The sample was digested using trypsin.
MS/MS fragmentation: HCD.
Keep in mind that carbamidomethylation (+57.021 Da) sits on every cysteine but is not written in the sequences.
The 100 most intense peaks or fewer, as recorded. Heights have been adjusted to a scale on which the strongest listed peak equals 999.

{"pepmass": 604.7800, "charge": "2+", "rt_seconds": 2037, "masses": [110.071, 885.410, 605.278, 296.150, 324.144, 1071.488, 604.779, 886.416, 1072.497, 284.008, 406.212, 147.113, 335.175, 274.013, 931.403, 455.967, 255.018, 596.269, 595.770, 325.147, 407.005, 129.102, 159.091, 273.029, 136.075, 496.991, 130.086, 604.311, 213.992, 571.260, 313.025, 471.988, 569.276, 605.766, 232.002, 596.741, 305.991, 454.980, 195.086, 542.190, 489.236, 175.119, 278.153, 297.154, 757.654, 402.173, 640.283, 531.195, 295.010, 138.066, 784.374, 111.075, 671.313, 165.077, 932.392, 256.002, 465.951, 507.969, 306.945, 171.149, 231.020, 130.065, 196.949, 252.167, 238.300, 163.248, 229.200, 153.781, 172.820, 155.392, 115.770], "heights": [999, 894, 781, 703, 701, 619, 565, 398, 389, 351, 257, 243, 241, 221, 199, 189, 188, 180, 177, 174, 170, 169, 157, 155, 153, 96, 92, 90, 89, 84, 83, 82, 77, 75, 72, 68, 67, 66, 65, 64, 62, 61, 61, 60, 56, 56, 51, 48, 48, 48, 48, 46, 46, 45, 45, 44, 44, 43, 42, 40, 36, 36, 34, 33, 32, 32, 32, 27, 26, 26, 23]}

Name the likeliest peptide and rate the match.
HWTNTYAGMK
Certainty: 99%

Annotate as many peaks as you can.
immonium H 110.071, y8 885.410, p++ iso1 605.278, a2 296.150, b2 324.144, y9 1071.488, p++ 604.779, y8 iso1 886.416, y9 iso1 1072.497, y4 406.212, y1 147.113, y3 335.175, b8 931.403, p-NH3++ 596.269, p-H2O++ 595.770, b2 iso1 325.147, y1-H2O 129.102, immonium W 159.091, immonium Y 136.075, y1-NH3 130.086, y5 569.276, y2 278.153, a2 iso1 297.154, b6++ 402.173, b5 640.283, y7 784.374, immonium H iso1 111.075

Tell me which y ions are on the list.
y1, y2, y3, y4, y5, y7, y8 and y9.

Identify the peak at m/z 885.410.
m/z 885.410, ion y8, the last 8 residues (TNTYAGMK), charge 1+.

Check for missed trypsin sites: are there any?
No site was missed.

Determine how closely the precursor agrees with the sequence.
A theoretical m/z of 604.7795 puts the error at +0.8 ppm.